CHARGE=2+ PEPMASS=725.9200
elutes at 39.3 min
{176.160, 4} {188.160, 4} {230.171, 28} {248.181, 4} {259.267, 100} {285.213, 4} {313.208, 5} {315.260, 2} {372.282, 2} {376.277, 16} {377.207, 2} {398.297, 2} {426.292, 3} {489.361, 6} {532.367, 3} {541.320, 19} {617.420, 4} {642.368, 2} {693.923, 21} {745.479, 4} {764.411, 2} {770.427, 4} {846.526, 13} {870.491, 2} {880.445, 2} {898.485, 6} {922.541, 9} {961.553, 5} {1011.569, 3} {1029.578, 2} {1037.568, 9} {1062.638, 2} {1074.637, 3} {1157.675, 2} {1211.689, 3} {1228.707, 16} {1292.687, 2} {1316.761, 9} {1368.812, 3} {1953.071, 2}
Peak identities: 376.277 y1 +K[TMT6plex], 489.361 y2 +I, 617.420 y3 +Q, 745.479 y4 +Q, 846.526 y5 +T, 961.553 y6 +D, 1074.637 y7 +L, 377.207 b1 +[TMT6plex]-M[Oxidation], 426.292 b2-CH4SO, 541.320 b3-CH4SO, 642.368 b4-CH4SO, 770.427 b5-CH4SO, 898.485 b6-CH4SO, 1011.569 b7-CH4SO, 693.923 parent-CH4SO++, 230.171 intact tag
Rank 1: [TMT6plex]-M[Oxidation]LDTQQIK[TMT6plex]
Match probability: 99%
PTMs: a TMT 6/10/11-plex tag on the N-terminus, oxidation on M1 and a TMT 6/10/11-plex tag on K8
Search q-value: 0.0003
Protein's organism: Bacillus subtilis
Stretches of unproven order: none

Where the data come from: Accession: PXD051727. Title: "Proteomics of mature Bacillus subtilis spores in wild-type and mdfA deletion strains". The sample originates from Bacillus subtilis PY79. Sample conditions: strain: PY79; material: mature spores; extract: high pH reversed-phase peptide fraction; fraction: 4. Proteolysis was carried out with trypsin. Spectra from Orbitrap Fusion.